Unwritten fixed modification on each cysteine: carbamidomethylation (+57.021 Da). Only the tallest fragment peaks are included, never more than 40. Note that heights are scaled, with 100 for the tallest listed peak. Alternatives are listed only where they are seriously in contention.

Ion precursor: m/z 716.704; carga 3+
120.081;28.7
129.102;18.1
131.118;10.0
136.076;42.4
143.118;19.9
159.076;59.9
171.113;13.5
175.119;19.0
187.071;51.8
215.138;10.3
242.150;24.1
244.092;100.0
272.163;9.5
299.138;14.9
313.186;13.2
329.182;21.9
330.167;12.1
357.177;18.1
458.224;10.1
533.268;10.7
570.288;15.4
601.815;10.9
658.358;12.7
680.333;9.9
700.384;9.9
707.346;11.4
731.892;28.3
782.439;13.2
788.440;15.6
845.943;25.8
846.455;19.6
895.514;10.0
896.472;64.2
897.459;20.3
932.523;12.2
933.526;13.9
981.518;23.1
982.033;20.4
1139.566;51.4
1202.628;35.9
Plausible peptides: {"DAGLTDIFLGTTDKFVAAHR": 0.99}
Modifications: none
Calculated mass: 2147.1011 Da
Order taken from the database: D1-A2, G10-K14, F15-H19
Ion assignments: 244.092 is b3, 896.472 is y16++, 159.076 is a2, 187.071 is b2, 1202.628 is y11, 120.081 is immonium F, 731.892 is y13++, 845.943 is y15++, 242.150 is int AGL, 981.518 is y18++, 329.182 is a4, 143.118 is int GL-CO, 175.119 is y1, 357.177 is b4, 788.440 is y14++, 171.113 is int GL, 658.358 is y12++, 330.167 is int LTD, 601.815 is y11++, 215.138 is int LT, 458.224 is b5, 700.384 is y6, 272.163 is int GLT

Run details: The protease used was trypsin. For these measurements the instrument was Orbitrap Exploris 480 and fragmentation was done by HCD.